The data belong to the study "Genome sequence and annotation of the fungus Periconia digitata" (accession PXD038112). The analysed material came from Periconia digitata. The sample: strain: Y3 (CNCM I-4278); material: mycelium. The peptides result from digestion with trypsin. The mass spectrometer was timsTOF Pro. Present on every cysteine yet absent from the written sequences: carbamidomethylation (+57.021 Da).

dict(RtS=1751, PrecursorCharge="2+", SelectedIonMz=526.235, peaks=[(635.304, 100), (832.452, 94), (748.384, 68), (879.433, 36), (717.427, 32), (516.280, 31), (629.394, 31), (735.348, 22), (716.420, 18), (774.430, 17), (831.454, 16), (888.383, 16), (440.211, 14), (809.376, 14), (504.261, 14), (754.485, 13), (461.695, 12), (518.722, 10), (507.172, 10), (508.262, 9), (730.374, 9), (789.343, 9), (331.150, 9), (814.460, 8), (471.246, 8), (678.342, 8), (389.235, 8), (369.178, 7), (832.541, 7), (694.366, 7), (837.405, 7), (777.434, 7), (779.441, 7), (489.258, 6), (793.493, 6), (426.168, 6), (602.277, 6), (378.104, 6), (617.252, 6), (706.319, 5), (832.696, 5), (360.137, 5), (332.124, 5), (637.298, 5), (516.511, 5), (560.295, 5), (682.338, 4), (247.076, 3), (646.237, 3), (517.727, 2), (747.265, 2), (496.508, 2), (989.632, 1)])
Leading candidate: GDMLMDELK (confidence 99%)
Calculated monoisotopic mass: 1050.4726 Da | Backbone bonds with an ion: 5 of 8 | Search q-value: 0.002 | Source protein: GRIP domain-containing protein (PDIGIT_LOCUS13170, A0A9W4UTF3) | Measured neutral mass: 1050.455 Da | Stretches of unproven order: G1-D2, E7-K9
Peaks accounted for:
389.235: y3
440.211: y7^2
504.261: y4
517.727: parent-17^2
635.304: y5
730.374: y6-18
748.384: y6
879.433: y7